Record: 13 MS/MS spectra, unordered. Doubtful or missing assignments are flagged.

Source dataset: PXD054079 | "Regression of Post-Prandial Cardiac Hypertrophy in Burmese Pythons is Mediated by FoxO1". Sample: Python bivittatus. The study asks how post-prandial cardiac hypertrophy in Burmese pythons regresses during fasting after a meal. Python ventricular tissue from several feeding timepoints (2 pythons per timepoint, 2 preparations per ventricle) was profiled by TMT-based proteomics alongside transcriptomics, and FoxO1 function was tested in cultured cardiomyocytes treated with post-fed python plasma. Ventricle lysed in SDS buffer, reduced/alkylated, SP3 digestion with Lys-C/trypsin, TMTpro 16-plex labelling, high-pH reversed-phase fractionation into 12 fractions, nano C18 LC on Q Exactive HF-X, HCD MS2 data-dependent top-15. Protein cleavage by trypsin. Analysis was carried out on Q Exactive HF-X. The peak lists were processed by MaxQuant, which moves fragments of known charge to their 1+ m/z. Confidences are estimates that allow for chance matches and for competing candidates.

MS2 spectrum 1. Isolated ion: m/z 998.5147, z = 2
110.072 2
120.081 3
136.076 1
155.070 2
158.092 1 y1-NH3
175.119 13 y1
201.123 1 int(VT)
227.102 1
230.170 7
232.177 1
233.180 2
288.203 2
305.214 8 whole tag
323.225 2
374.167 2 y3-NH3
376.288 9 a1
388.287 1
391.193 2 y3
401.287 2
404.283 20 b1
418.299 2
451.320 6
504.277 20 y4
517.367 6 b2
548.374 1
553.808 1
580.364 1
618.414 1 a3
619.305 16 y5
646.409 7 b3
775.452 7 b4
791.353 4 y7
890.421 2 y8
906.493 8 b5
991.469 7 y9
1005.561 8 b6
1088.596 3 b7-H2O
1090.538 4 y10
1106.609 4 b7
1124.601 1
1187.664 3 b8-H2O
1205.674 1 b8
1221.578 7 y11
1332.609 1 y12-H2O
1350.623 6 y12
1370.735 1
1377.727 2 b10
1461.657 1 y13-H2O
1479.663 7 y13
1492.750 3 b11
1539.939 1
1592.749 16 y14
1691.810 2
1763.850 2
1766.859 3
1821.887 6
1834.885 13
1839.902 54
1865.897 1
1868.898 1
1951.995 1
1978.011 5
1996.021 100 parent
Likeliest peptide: [+304.2071]-VLEEMVTVGN[+0.9840]DISER
Match confidence: near certain, 99%
Lower-ranked matches: -
Molecular formula: C78[13C]7H143N19[15N]2O31S; Error: -0.3 ppm; Share of listed intensity explained: 70%; Cleavages seen: 12 of 14; Order taken from the database: G9-N10, S13-E14

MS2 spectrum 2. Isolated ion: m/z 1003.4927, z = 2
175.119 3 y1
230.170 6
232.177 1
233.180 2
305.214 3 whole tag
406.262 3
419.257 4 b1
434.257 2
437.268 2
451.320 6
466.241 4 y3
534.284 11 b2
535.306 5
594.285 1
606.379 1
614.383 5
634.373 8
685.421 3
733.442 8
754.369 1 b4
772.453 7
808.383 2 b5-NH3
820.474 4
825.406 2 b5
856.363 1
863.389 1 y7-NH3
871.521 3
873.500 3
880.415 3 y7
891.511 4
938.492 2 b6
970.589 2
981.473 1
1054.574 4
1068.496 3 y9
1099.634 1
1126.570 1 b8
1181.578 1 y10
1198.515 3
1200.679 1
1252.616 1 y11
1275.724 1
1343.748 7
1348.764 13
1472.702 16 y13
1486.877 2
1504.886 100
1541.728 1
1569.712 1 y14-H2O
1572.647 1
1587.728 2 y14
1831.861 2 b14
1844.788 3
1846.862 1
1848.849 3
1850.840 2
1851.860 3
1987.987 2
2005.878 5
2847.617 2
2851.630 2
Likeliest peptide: [+304.2071]-NN[+0.9840]GYAISTPTSEQYR
Match confidence: near certain, 99%
Lower-ranked matches: -
Molecular formula: C80[13C]7H133N21[15N]2O31; Error: -0.2 ppm; Share of listed intensity explained: 21%; Cleavages seen: 8 of 14; Order taken from the database: G3-Y4, S7-T8, P9-E12, Q13-Y14

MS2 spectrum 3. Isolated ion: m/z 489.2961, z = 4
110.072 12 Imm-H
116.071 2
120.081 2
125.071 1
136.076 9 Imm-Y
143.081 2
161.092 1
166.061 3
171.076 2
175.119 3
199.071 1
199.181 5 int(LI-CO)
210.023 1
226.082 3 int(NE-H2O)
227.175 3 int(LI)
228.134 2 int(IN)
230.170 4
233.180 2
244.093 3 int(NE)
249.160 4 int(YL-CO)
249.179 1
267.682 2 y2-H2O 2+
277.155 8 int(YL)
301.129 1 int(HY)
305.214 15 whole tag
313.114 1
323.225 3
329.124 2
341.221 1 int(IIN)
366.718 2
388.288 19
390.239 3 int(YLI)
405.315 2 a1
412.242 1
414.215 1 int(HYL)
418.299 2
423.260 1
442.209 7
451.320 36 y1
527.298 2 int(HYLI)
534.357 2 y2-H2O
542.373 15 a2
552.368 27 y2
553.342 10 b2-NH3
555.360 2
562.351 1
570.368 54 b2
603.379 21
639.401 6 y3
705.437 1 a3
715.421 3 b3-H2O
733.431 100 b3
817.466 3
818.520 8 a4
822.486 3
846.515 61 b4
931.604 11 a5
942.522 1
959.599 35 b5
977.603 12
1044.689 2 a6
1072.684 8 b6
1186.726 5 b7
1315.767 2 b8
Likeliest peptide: K[+304.2071]HYLIINESTK[+304.2071]
Match confidence: near certain, 98%
Lower-ranked matches: -
Molecular formula: C77[13C]14H150N18[15N]4O24; Error: +0.4 ppm; Share of listed intensity explained: 81%; Cleavages seen: 9 of 10; Order taken from the database: K1-H2

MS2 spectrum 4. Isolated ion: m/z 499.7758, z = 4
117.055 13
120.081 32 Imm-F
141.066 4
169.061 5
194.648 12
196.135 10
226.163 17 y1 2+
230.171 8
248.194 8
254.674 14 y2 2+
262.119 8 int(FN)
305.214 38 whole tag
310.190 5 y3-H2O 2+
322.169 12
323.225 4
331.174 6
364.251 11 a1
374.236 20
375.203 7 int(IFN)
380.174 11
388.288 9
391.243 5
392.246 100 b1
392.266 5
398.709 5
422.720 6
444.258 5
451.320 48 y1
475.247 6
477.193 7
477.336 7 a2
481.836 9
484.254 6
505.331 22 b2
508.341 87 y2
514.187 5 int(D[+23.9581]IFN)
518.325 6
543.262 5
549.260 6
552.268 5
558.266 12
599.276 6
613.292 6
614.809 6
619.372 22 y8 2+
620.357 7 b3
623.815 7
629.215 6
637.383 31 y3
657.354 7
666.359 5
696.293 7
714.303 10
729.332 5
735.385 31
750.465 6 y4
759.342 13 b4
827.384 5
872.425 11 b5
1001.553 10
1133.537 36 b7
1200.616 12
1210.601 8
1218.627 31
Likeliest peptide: [+304.2071]-SLDDIFNILEGK[+304.2071] and an aluminium ion in place of three protons (+23.958 Da), position not fixed by the fragments
Match confidence: very likely, 90%
Lower-ranked matches: -

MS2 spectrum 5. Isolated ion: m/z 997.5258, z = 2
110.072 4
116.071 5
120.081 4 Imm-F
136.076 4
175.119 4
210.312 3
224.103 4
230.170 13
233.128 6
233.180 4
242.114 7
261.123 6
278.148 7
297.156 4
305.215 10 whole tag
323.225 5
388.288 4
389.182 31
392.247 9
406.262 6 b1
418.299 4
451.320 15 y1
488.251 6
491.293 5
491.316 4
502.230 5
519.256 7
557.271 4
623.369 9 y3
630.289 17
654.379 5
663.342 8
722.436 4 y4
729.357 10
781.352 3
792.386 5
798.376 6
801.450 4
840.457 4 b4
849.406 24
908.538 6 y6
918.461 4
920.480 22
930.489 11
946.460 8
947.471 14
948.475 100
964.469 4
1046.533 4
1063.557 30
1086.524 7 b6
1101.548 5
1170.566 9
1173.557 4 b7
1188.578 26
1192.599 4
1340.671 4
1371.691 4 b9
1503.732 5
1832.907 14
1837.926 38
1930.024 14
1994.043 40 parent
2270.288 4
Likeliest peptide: [+304.2071]-TWTFMDSVVGDK[+304.2071]
Match confidence: likely, 75%
Lower-ranked matches: -

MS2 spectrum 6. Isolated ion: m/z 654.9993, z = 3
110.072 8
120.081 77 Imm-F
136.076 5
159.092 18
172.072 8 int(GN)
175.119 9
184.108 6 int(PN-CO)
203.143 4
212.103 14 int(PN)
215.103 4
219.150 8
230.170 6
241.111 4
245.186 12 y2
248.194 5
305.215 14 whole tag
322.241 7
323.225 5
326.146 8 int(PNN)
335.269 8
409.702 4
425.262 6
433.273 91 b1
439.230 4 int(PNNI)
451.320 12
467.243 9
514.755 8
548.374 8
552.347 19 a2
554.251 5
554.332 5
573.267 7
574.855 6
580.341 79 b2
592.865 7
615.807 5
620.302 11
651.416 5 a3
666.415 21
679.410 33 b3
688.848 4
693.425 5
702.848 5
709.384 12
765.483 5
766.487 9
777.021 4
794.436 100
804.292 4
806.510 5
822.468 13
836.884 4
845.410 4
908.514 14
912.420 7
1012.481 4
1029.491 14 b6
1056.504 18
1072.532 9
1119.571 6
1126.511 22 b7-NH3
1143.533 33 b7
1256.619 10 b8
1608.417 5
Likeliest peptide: [+304.2071]-QFVDPNNIFGSGNLL plus an aluminium ion in place of three protons (+23.958 Da), site not determined
Match confidence: very likely, 90%
Lower-ranked matches: -

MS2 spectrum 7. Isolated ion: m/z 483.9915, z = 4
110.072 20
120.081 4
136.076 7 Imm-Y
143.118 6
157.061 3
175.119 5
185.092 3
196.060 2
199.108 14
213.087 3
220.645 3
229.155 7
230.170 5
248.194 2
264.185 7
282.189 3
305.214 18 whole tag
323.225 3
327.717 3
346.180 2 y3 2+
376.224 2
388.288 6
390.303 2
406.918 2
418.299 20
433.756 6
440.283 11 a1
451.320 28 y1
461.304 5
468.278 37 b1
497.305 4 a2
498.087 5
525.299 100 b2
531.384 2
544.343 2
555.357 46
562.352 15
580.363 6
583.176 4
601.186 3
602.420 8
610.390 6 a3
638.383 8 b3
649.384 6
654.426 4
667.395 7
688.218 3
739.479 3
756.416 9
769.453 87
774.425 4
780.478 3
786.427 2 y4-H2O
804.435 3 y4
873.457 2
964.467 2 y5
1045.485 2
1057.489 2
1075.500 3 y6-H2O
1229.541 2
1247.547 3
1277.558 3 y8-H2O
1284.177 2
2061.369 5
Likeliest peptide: [+304.2071]-YGISDEC[+57.0215]LSEK[+304.2071], carrying an aluminium ion in place of three protons (+23.958 Da) at an undetermined site
Match confidence: very likely, 90%
Lower-ranked matches: -

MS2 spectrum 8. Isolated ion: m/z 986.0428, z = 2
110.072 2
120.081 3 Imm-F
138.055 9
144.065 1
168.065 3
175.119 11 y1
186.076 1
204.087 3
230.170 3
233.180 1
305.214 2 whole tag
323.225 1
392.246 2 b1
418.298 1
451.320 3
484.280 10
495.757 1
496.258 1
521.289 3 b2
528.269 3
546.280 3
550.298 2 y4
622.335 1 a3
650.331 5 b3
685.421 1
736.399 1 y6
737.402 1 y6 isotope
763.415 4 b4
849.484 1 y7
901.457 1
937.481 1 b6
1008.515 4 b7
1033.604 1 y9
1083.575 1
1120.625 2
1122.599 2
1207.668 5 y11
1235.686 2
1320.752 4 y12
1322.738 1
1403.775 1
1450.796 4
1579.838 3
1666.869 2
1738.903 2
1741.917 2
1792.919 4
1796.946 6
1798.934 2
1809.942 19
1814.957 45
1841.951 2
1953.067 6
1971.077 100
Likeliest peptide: [+304.2071]-SEELSSALLSVFLDR picked at isotope +1
Match confidence: near certain, 99%
Lower-ranked matches: -
Molecular formula: C81[13C]7H145N19[15N]2O29; Share of listed intensity explained: 16%; Cleavages seen: 10 of 14; Order taken from the database: S10-V11, F12-D14

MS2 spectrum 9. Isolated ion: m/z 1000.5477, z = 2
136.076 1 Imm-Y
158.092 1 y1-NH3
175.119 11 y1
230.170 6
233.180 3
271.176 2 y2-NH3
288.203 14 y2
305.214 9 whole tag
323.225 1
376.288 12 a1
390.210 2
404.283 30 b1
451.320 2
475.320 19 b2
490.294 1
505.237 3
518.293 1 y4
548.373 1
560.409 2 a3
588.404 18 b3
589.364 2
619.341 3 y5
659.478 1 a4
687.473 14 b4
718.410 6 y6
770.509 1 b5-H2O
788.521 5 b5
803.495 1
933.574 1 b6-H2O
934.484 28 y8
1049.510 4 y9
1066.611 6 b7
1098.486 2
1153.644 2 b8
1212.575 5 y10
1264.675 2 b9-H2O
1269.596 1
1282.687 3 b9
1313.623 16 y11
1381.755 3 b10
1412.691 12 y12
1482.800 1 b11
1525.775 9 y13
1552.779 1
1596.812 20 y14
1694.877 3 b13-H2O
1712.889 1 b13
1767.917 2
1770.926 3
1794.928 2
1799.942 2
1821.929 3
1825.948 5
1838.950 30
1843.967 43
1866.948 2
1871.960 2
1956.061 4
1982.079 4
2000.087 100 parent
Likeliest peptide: [+304.2071]-VALVTYN[+0.9840]SEVTTEIR
Match confidence: near certain, 99%
Lower-ranked matches: -
Molecular formula: C82[13C]7H147N19[15N]2O30; Error: +0.5 ppm; Share of listed intensity explained: 74%; Cleavages seen: 13 of 14; Order taken from the database: T12-E13

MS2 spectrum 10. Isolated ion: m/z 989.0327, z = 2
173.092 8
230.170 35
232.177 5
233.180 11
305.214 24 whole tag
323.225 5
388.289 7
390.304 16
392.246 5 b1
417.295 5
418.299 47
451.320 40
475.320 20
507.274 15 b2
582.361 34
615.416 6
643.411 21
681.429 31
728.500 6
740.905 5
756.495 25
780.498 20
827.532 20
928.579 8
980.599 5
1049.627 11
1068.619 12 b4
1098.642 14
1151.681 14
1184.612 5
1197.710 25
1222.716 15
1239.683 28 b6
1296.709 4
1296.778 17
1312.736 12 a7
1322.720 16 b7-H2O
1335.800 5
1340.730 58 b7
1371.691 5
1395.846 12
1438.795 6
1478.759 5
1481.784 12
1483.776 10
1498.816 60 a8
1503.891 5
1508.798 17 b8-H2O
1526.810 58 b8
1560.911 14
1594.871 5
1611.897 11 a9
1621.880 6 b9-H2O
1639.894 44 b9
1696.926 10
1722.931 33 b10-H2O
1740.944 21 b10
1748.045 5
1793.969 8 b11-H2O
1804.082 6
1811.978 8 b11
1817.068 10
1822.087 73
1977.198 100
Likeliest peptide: [+304.2071]-SDK[+304.2071]EGNTWLTAF
Match confidence: near certain, 99%
Lower-ranked matches: -
Molecular formula: C77[13C]14H139N17[15N]4O27; Error: +0.4 ppm; Share of listed intensity explained: 36%; Cleavages seen: 9 of 11; Termini: one end was not made by the enzyme; Order taken from the database: K3-E4, G5-N6

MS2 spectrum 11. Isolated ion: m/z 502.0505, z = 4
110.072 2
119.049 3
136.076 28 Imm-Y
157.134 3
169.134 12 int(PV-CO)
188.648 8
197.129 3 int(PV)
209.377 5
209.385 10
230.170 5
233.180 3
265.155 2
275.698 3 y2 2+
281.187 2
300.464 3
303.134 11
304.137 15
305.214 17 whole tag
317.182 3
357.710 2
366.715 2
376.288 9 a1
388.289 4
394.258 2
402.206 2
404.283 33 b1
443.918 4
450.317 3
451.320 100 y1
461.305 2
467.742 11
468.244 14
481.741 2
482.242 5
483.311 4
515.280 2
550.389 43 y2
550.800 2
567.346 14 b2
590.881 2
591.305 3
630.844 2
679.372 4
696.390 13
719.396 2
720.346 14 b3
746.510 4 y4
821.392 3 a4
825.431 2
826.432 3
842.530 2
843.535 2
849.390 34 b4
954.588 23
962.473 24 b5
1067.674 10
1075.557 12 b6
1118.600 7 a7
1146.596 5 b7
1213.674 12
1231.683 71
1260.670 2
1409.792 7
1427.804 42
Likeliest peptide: [+304.2071]-VYEELLAIPVVK[+304.2071], carrying an aluminium ion in place of three protons (+23.958 Da) at an undetermined site
Match confidence: very likely, 90%
Lower-ranked matches: -

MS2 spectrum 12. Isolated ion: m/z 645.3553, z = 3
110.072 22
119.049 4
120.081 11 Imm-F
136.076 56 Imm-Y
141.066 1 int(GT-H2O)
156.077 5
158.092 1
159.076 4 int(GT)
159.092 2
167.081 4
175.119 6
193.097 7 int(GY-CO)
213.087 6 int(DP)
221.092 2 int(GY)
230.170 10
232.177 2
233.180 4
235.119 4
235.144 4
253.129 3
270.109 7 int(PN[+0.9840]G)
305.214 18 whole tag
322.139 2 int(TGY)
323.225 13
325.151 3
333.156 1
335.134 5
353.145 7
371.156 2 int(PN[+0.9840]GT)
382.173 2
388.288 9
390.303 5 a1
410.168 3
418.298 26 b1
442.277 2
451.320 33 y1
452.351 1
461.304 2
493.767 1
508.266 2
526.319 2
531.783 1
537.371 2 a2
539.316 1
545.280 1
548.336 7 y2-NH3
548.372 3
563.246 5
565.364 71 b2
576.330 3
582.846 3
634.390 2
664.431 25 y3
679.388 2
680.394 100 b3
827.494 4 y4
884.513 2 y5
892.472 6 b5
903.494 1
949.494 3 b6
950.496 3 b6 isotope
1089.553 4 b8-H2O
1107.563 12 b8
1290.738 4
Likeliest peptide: [+304.2071]-LFDPN[+0.9840]GTGYVNK[+304.2071]
Match confidence: near certain, 98%
Lower-ranked matches: -
Molecular formula: C76[13C]14H138N16[15N]4O26; Error: -0.1 ppm; Share of listed intensity explained: 74%; Cleavages seen: 9 of 11; Order taken from the database: P4-N5, V10-N11

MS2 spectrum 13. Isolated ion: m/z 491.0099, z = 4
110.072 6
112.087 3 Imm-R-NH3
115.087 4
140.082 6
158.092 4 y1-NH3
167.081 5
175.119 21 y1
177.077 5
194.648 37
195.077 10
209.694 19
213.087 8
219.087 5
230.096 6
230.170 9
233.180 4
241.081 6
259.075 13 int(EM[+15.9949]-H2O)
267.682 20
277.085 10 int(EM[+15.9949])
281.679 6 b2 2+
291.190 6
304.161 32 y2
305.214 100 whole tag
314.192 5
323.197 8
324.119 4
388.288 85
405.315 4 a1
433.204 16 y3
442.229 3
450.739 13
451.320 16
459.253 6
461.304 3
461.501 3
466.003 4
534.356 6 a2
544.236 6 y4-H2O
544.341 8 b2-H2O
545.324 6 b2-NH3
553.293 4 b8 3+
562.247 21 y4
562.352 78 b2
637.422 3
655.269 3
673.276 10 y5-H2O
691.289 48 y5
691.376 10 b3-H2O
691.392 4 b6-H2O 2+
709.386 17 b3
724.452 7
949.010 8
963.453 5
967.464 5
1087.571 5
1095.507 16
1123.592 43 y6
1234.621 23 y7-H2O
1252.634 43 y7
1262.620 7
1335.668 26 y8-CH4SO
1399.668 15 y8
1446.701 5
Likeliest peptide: K[+304.2071]EM[+15.9949]EK[+304.2071]EEEER
Match confidence: likely, 75%
Lower-ranked matches: [+304.2071]-KEM[+15.9949]EK[+304.2071]EEEER - long shot, 20%
The fragments leave the site open.